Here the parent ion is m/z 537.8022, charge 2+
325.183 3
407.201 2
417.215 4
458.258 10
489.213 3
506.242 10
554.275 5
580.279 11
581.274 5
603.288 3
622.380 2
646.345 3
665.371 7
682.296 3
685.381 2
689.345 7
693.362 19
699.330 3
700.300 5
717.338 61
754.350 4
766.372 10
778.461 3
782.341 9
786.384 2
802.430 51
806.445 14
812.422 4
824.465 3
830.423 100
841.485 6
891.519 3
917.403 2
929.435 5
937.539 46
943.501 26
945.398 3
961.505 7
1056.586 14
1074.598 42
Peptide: HPRDPNLLL
Conf.: confident
Runners-up: none in contention
PTMs: none
Calculated monoisotopic mass: 1073.5982 Da
Precursor mass error: -7.7 ppm
Intensity explained: 75%
Bond coverage: 6 of 8
From protein: Polycomb protein EED (EED, O75530)
Labelled peaks: 325.183 internal PNL | 407.201 b7-NH3^2+ | 489.213 b4-NH3 | 506.242 b4 | 580.279 internal PRDPN | 581.274 internal PRDPN isotope | 603.288 b5 | 689.345 a6 | 693.362 internal PRDPNL | 699.330 b6-H2O | 717.338 b6 | 802.430 a7 | 830.423 b7 | 937.539 y8 | 943.501 b8 | 1074.598 p

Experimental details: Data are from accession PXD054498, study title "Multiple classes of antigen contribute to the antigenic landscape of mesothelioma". Sample source (organism): Homo sapiens. The study maps the HLA class I immunopeptidome of mesothelioma to find candidate vaccine antigens such as cancer-testis antigens, endogenous retrovirus peptides and modified peptides. This deposit holds four pleural effusion cell samples, one per patient with epithelioid mesothelioma, each analysed once; there is no control group. Sample details: material: pleural effusion cells; clinical group: epithelioid malignant pleural mesothelioma; extract: HLA class I peptides (W6/32 immunoprecipitation). Digestion protocol: none (no protease). MS/MS acquired on Bruker Daltonics timsTOF series.